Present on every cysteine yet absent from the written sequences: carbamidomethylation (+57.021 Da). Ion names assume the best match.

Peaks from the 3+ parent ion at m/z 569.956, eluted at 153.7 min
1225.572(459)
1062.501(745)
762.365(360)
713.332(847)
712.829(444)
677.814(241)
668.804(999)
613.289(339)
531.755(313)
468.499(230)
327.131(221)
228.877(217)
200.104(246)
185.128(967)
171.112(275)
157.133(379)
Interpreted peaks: 1062.50 [y9], 531.76 [y9^2+], 1225.57 [y10 +Y], 613.29 [y10^2+], 712.83 [y12^2+ +AQ], 762.37 [y13^2+ +V], 185.13 [b2 +IA], 668.80 [y11-NH3^2+], 157.13 [a2], 171.11 [AV internal], 200.10 [AQ internal]
Match: IAVAQYS(+27.99)DDVKVESR (20%); IAVAQYSDDVKVES(+27.99)R (20%)
Localization is not certain.

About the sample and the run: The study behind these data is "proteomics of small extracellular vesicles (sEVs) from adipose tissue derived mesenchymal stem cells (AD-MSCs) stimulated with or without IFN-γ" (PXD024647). Taxon: Homo sapiens. Sample details: strain: adipose tissue-derived mesenchymal stem cells (passage 4); material: small extracellular vesicles from culture supernatant; treatment: none (control); medium: serum-free advanced DMEM with GlutaMAX; time: 48 h conditioning; extract: ultracentrifugation-enriched small extracellular vesicles, tryptic digest. The sample was digested using trypsin. Spectra from Q Exactive HF.